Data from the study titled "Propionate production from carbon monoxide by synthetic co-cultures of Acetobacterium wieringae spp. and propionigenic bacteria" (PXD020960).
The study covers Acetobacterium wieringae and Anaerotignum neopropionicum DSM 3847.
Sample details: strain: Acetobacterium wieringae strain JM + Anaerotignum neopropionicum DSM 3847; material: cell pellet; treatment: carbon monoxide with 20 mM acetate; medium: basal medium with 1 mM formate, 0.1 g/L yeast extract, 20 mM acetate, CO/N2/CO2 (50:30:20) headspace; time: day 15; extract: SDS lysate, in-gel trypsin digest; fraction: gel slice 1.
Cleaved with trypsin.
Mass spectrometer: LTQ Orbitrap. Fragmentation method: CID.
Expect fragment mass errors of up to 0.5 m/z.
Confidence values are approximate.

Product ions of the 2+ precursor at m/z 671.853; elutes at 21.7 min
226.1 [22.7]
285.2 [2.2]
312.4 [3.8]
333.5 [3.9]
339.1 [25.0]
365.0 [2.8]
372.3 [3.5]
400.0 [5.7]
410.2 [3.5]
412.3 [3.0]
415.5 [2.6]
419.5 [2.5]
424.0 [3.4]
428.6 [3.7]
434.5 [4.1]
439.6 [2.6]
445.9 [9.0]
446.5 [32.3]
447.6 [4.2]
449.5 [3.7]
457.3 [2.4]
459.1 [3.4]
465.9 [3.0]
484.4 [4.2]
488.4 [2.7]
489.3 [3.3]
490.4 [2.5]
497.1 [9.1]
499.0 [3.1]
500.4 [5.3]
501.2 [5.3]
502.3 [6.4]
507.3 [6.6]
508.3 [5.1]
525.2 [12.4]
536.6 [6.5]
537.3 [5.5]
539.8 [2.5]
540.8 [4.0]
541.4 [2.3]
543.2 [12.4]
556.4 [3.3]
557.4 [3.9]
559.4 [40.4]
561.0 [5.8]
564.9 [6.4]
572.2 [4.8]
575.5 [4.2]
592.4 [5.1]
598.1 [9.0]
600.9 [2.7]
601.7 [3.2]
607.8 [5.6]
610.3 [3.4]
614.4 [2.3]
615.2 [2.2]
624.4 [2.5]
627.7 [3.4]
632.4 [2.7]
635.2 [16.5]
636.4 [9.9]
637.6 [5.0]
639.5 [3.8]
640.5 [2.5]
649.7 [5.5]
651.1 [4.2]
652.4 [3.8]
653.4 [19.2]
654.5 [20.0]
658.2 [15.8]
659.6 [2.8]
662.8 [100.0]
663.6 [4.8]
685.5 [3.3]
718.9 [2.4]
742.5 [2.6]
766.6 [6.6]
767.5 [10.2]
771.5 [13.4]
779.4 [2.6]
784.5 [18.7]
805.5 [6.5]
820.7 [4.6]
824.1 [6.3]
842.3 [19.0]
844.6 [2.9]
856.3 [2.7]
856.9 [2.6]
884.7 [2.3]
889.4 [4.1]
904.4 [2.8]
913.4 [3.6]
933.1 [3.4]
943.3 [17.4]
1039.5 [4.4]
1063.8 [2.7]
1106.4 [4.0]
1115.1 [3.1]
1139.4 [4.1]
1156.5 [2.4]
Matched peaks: 502.3 (y(6)) | 559.4 (y(7)) | 658.2 (y(8)) | 771.5 (y(9)) | 842.3 (y(10)) | 943.3 (y(11)) | 400.0 (b(4)) | 501.2 (b(5)) | 572.2 (b(6)) | 784.5 (b(8)) | 767.5 (b(8)-NH3) | 662.8 (parent-H2O++)
ID: QGDVTALVGPSGGGK
Chance of being right: 0.99
Also possible: none found
Mods: none | Chemical formula: C56H95N17O21 | Calculated monoisotopic mass: 1341.6888 Da | From protein: Putative ABC transporter ATP-binding protein (CLNEO_23830, A0A136WCH8) | Location: 363-377 | Organism: Anaerotignum neopropionicum | Stretches of unproven order: Q1-V4, P10-K15